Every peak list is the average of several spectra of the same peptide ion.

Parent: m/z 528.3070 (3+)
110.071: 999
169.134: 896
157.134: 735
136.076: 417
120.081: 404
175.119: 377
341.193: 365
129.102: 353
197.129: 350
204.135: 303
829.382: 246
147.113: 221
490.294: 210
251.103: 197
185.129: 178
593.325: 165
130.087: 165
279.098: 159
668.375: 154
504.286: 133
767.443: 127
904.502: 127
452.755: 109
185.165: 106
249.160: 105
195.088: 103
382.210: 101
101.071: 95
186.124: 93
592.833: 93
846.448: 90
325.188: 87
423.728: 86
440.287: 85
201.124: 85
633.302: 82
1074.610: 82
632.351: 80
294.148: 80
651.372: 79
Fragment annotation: 147.113 -> y1 +K; 204.135 -> y2 +G; 341.193 -> y3 +H; 668.375 -> y6 +DLV; 767.443 -> y7 +V; 904.502 -> y8 +H; 452.755 -> y8²⁺; 1074.610 -> y10 +GL; 651.372 -> y12²⁺ +VQ; 185.129 -> b2 +AL; 129.102 -> y1-H2O; 130.087 -> y1-NH3; 186.124 -> y2-H2O; 592.833 -> y11-H2O²⁺; 593.325 -> y11-NH3²⁺; 157.134 -> a2; 169.134 -> internal PV-CO; 195.088 -> internal HG; 197.129 -> internal PV; 325.188 -> internal PVQ; 382.210 -> internal PVQG; 632.351 -> internal PVQGLH; 101.071 -> immonium Q; 110.071 -> immonium H
Candidate peptides: {"ALPVQGLHVDLVHGK": "99%"}
Modified residues: none; Theoretical neutral mass: 1581.8991 Da; Source protein: 5-methyltetrahydropteroyltriglutamate--homocysteine methyltransferase (metE, P25665); Position in protein: 256-270; Taxon: Escherichia coli; Order taken from the database: A1-L2, V4-Q5, G6-L7, D10-V12

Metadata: Derived from Escherichia coli. These are HCD spectra.